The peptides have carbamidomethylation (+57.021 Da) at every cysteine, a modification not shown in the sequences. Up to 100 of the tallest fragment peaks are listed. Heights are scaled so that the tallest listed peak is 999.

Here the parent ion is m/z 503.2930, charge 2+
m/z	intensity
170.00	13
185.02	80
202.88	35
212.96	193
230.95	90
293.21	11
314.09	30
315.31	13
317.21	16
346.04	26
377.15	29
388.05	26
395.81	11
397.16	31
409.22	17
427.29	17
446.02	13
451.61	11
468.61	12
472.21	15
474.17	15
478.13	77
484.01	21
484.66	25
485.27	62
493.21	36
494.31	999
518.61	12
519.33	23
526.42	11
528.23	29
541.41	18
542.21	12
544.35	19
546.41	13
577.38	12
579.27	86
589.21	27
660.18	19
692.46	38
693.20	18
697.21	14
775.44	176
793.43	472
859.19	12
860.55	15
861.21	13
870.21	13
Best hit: LVTITTTEK [firm, 99%]
Elemental formula: C44H80N10O16 | Calculated mass: 1004.5754 Da | Mass error: -3.9 ppm | Bonds covered: 5 of 8 | Residues the ladder does not order: L1-V2, T7-K9
Peak identities: [(185.02, "a2"), (212.96, "b2"), (230.95, "y4-H2O²⁺ or y4-NH3²⁺"), (314.09, "b3"), (377.15, "y3"), (397.16, "y7²⁺"), (478.13, "y4"), (494.31, "parent-H2O²⁺"), (528.23, "b5"), (579.27, "y5"), (775.44, "y7-H2O"), (793.43, "y7")]

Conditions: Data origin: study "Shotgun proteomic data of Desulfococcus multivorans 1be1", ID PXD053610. Organism of origin: Desulfococcus multivorans DSM 2059. Experimental condition: strain: 1be1 (DSM 2059); material: cells; extract: whole-cell lysate, tryptic digest (soluble proteins, shotgun). enzyme=trypsin. Spectra were acquired on Bruker Daltonics amaZon series. Fragments were measured at unit resolution, so match them within 0.5 m/z.